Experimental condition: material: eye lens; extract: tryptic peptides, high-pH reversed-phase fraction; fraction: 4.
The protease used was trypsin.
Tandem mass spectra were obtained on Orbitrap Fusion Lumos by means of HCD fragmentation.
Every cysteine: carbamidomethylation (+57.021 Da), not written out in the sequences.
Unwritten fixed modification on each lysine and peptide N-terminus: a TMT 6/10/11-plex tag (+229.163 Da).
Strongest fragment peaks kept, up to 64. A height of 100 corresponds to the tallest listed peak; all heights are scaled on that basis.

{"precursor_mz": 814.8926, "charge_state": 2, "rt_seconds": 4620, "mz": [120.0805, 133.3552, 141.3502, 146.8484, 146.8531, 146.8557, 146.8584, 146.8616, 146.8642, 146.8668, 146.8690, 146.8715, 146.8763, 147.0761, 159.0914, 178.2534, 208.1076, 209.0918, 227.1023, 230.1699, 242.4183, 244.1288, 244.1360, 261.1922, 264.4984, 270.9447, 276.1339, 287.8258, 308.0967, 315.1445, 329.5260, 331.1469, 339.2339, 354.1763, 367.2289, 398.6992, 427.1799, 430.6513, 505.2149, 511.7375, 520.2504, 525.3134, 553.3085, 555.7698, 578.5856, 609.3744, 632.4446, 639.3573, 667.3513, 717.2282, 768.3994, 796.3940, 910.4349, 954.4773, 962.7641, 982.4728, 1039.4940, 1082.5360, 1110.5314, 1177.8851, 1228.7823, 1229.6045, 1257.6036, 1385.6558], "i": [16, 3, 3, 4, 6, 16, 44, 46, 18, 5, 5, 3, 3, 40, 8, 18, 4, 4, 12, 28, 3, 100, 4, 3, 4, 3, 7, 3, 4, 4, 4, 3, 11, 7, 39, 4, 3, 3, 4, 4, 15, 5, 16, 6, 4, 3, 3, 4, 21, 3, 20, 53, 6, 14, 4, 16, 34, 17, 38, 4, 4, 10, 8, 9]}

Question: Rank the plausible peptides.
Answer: HWNEWGAFQPQ 99%

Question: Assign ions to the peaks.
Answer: 120.0805 -> immonium F, 147.0761 -> y1+, 159.0914 -> immonium W, 227.1023 -> y2-NH3+, 230.1699 -> whole tag, 244.1288 -> y2+, 276.1339 -> internal FQ, 315.1445 -> internal WGA, 339.2339 -> a1+, 354.1763 -> y3-H2O+, 367.2289 -> b1+, 511.7375 -> b6-NH3++, 520.2504 -> b6++, 525.3134 -> a2+, 553.3085 -> b2+, 555.7698 -> b7++, 639.3573 -> a3+, 667.3513 -> b3+, 768.3994 -> a4+, 796.3940 -> b4+, 954.4773 -> a5+, 982.4728 -> b5+, 1039.4940 -> b6+, 1082.5360 -> a7+, 1110.5314 -> b7+, 1229.6045 -> a8+, 1257.6036 -> b8+, 1385.6558 -> b9+

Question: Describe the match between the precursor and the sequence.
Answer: Expected m/z 814.8940; deviation -1.7 ppm.

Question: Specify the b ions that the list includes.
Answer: b1, b2, b3, b4, b5, b6, b7, b8 and b9.

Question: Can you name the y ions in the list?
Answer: y1 and y2.

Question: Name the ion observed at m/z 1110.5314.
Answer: m/z 1110.5314 is labelled b7+, which refers to the first 7 residues (HWNEWGA), charge 1+.